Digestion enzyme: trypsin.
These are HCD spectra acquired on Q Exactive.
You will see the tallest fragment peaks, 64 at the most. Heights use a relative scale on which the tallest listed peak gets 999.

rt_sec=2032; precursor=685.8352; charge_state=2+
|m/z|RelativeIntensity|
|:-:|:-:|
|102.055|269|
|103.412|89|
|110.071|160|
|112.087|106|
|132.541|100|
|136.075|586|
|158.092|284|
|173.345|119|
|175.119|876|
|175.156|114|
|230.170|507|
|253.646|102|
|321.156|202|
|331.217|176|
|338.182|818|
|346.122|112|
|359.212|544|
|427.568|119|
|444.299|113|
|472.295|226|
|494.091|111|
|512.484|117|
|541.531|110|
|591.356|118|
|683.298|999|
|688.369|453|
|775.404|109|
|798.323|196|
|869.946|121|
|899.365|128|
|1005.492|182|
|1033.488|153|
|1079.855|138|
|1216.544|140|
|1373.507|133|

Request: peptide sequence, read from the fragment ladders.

A precursor at m/z 685.8352 with charge 2+ means a neutral mass of 1369.656 Da.

y series, C-terminal residue first, counted from water plus a proton (19.018):
y1 175.119: +156.101 = R
y2 338.182: +163.063 = Y
y(n) 683.298: +345.116 = a gap that this step does not resolve
y(n) 798.323: +115.025 = maybe D
y(n) 899.365: +101.042 = T
Mass difference, last y ion to MH+: 471.30 = tentatively E + L/I, after taking off the terminal +229.16, order unknown

b series read N-terminus first; origin at a proton (1.007):
b1 359.212: +358.205 = E with the terminal +229.16
b2 472.295: +113.083 = L/I
b4 688.369: +216.074 = tentatively D + T, or E + S, order unknown
b5 775.404: +87.035 = S
b7 1033.488: +258.084 = maybe E + E
Subtracting water and the last b ion from MH+: 319.16 = tentatively R + Y, order unknown

These singly charged ions give only part of the sequence: [TMT6plex]-ELT{115.025}S{258.084}YR. Read L as L or I.

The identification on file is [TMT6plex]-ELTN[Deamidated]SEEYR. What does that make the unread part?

115.025 Da is N[Deamidated], whose residues add up to 115.027.
258.084 Da is EE, whose residues add up to 258.085.
Whole peptide: calculated 1369.656 Da, measured 1369.656.

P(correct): 99%
Labelled peaks:
102.055	Imm-E
112.087	Imm-R-NH3
136.075	Imm-Y
158.092	y1-NH3
175.119	y1
230.170	intact tag
321.156	y2-NH3
331.217	a1
338.182	y2
346.122	internal SEE
359.212	b1
444.299	a2
472.295	b2
683.298	y5
688.369	b4
775.404	b5
798.323	y6
899.365	y7
1005.492	a7
1033.488	b7